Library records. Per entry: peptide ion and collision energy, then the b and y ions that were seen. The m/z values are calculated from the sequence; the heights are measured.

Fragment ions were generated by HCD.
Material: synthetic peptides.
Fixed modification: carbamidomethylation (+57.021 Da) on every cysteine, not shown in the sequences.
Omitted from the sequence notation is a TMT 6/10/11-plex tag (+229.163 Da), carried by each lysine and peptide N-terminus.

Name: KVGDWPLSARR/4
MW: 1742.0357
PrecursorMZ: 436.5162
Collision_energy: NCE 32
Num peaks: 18
175.119 15 y1
245.148 2 y4++
294.218 3 b1++
343.752 2 b2++
350.217 12 y6++
372.263 1 b3++
402.257 3 y3
429.776 100 b4++
443.256 46 y7++
489.289 13 y4
522.816 49 b5++
523.649 8 b10+++
571.342 1 b6++
578.815 3 y10++
602.373 5 y5
627.884 2 b7++
699.426 4 y6
706.919 2 b9++

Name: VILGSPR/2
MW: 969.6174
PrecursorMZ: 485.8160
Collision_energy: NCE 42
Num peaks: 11
175.119 52 y1
272.172 39 y2
329.239 100 b1
359.204 7 y3
416.225 20 y4
442.323 81 b2
529.309 26 y5
555.407 38 b3
612.428 59 b4
642.393 39 y6
699.460 28 b5

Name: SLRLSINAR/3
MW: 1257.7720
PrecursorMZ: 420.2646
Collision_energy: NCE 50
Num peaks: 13
175.119 80 y1
246.156 15 y2
293.697 26 b3++
317.202 100 b1
350.239 4 b4++
360.199 18 y3
393.755 9 b5++
430.286 33 b2
473.283 12 y4
560.315 23 y5
586.387 3 b3
673.399 14 y6
786.503 2 b5